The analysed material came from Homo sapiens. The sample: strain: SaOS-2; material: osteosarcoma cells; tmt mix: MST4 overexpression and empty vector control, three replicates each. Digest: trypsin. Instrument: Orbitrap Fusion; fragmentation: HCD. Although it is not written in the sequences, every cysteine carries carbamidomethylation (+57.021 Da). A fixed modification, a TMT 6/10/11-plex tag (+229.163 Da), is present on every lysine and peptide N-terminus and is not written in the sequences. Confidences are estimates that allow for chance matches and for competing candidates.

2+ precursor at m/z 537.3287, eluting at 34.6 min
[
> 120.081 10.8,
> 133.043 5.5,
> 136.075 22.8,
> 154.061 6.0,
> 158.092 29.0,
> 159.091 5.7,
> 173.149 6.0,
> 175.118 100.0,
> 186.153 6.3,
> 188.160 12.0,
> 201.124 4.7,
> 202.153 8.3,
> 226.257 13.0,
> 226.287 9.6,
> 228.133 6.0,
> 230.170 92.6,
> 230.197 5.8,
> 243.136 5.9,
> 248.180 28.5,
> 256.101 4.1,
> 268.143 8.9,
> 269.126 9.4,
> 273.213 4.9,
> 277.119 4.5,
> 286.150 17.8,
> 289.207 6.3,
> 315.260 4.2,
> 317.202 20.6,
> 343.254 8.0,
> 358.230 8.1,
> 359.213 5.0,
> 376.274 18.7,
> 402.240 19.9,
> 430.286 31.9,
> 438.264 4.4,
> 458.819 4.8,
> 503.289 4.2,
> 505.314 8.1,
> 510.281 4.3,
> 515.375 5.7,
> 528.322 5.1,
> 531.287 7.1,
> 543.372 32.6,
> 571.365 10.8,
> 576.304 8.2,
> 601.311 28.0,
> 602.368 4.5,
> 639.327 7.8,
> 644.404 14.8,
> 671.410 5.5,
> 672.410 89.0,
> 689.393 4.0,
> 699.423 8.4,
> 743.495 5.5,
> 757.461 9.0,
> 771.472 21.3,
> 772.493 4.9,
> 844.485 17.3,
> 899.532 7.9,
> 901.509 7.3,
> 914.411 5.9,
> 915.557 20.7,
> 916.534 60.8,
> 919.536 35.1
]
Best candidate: SLLEVQR, probability 90%
Modifications: only the fixed ones
Chemical formula: C44[13C]4H85N12[15N]O14
Precursor mass error: -1.4 ppm
Cleavages seen: 6 of 6
Protein: Protein moonraker (KIAA0753, Q2KHM9)
Residues: 215-221
Species: Homo sapiens
Precursor neutral mass: 1072.643 Da
Order not shown by the fragments: none
What each peak is: 158.092 (y(1)-NH3+), 175.118 (y(1)+), 228.133 (int. VQ), 230.170 (tag ion), 286.150 (y(2)-NH3+), 289.207 (a(1)+), 317.202 (b(1)+), 402.240 (y(3)+), 430.286 (b(2)+), 515.375 (a(3)+), 528.322 (p-H2O++), 531.287 (y(4)+), 543.372 (b(3)+), 672.410 (b(4)+), 757.461 (y(6)+), 771.472 (b(5)+), 899.532 (b(6)+)